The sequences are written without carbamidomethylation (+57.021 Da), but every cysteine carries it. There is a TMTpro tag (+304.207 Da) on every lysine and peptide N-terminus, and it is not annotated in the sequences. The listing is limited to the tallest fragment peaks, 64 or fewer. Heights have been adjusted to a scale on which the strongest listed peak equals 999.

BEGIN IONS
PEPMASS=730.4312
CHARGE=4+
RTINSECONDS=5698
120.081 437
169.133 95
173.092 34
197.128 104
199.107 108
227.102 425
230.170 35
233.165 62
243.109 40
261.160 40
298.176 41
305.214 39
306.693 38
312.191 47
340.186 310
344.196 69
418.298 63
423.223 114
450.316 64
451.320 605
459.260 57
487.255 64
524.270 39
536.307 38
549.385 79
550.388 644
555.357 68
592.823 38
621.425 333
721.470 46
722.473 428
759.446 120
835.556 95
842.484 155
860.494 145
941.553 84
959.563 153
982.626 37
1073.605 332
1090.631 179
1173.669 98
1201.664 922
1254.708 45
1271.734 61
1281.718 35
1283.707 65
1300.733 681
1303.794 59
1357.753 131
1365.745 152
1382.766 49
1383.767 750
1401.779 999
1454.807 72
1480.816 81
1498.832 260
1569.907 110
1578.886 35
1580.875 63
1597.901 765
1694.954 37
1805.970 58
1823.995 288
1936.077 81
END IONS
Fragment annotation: [(451.32, "y1 +K"), (550.39, "y2 +V"), (621.43, "y3 +A"), (722.47, "y4 +T"), (835.56, "y5 +L"), (982.63, "y6 +F"), (418.30, "b1 +I"), (555.36, "b2 +H"), (306.69, "b3 2+ +G"), (759.45, "b4 +F"), (860.49, "b5 +T"), (959.56, "b6 +V"), (1073.61, "b7 +N"), (1201.66, "b8 +Q"), (1300.73, "b9 +V"), (1401.78, "b10 +T"), (1498.83, "b11 +P"), (1597.90, "b12 +V"), (1694.95, "b13 +P"), (1824.00, "b14 +E"), (1303.79, "y9-H2O"), (1173.67, "y19-H2O 2+"), (842.48, "b5-H2O"), (941.55, "b6-H2O"), (592.82, "b8-NH3 2+"), (1283.71, "b9-NH3"), (1383.77, "b10-H2O"), (1480.82, "b11-H2O"), (1580.88, "b12-NH3"), (1805.97, "b14-H2O"), (1569.91, "a12"), (169.13, "internal PV-CO"), (173.09, "internal TA"), (197.13, "internal PV"), (199.11, "internal TP"), (227.10, "internal PE"), (233.17, "internal LF-CO"), (243.11, "internal NQ"), (261.16, "internal LF"), (298.18, "internal VTP"), (340.19, "internal PEL"), (423.22, "internal PVPE"), (487.26, "internal PELF"), (536.31, "internal PVPEL"), (120.08, "F immonium"), (305.21, "tag ion")]
Candidates, best first:
1. IHGFTVNQVTPVPELFLTAVK [0.99]
Mods: only the fixed ones
Elemental formula: C125[13C]14H222N28[15N]4O35
Precursor mass error: +1.0 ppm
Matched intensity: 89%
Backbone bonds with an ion: 20 of 20
From protein: Presequence protease, mitochondrial (Pitrm1, A0A0G2K6D5)
Location: 45-65
Measured neutral mass: 2917.696 Da

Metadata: The sample analysed here came from Rattus norvegicus. The sample: material: hippocampus; time: aged (70 weeks old at start); tmt mix: ethanol gavage and water gavage rats; fraction: 19. Enzyme used for proteolysis: trypsin. The experiment used Q Exactive HF as its mass spectrometer.